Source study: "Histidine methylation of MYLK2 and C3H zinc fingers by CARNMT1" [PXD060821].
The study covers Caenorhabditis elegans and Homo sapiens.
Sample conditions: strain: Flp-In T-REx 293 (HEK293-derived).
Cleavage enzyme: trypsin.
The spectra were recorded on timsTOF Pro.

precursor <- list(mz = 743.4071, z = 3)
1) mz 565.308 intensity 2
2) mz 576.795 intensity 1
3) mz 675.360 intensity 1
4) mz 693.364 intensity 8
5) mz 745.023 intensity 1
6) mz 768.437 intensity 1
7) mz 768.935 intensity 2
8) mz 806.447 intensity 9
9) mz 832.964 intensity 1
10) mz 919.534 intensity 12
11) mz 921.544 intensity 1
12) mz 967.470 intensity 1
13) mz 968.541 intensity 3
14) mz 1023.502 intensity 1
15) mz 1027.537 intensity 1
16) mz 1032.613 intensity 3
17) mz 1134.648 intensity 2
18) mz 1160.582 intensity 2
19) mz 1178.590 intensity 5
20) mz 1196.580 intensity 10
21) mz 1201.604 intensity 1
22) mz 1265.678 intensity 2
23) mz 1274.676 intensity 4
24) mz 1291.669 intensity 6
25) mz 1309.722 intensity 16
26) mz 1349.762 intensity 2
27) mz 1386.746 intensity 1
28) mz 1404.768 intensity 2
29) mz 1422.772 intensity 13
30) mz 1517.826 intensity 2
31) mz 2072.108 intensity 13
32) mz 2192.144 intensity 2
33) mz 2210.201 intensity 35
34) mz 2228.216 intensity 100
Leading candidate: [Acetyl]-LHNKPTFSQTILIQNIYR
Estimated confidence: less likely
Neutral mass: 2227.199 Da
What each peak is: 565.308: y4+; 693.364: y5+; 768.437: b13++; 806.447: y6+; 919.534: y7+; 968.541: y16++; 1027.537: b17++; 1032.613: y8+; 1178.590: b10-H2O+; 1291.669: b11-H2O+; 1404.768: b12-H2O+; 1422.772: b12+; 1517.826: b13-H2O+; 2228.216: p+